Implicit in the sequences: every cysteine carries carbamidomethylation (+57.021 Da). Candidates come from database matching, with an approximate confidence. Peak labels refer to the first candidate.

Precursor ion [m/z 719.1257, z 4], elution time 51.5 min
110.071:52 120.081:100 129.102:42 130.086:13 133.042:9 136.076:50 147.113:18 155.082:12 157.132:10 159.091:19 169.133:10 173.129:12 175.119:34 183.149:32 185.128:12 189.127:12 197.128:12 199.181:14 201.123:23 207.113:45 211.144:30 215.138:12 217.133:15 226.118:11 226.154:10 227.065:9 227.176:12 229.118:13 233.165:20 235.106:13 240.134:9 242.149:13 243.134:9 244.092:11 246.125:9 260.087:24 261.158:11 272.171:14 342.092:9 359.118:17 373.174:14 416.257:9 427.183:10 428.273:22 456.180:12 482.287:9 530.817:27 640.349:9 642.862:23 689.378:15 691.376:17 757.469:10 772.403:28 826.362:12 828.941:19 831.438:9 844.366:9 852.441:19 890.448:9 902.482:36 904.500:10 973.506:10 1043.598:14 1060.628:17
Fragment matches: imm. F 120.08, imm. H 110.07, y(16)^2 902.48, y(1) 175.12, PL-CO internal 183.15, PL internal 211.14, y(14)^2 772.40, y(9)^2 530.82, SGD internal 260.09, LS internal 201.12, y(11)^2 642.86, y(3) 428.27, IF-CO internal 233.17, y(15)^2 828.94, y(9) 1060.63, b(3) 359.12, y(12)-H2O^2 691.38, LL-CO internal 199.18, y(9)-NH3 1043.60, LSGD internal 373.17, y(2) 272.17, DL internal 229.12, LL internal 227.18, b(8)-H2O 826.36, LS-CO internal 173.13, IF internal 261.16, b(2) 244.09, y(8)^2 482.29, b(2)-NH3 227.07, b(8) 844.37, b(3)-NH3 342.09, y(5) 640.35
Match: QDDLLSGDLIFLGSDSHPPLLPDRPR
How sure: high, 99%
PTMs: none
Chemical formula: C127H201N35O41
Precursor mass error: +0.6 ppm
Bond coverage: 13 of 25
Measured neutral mass: 2872.474 Da

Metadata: Recorded for this sample: run type: standard. For these spectra the fragmentation method was HCD. No biological sample was used; the peptides were synthesised.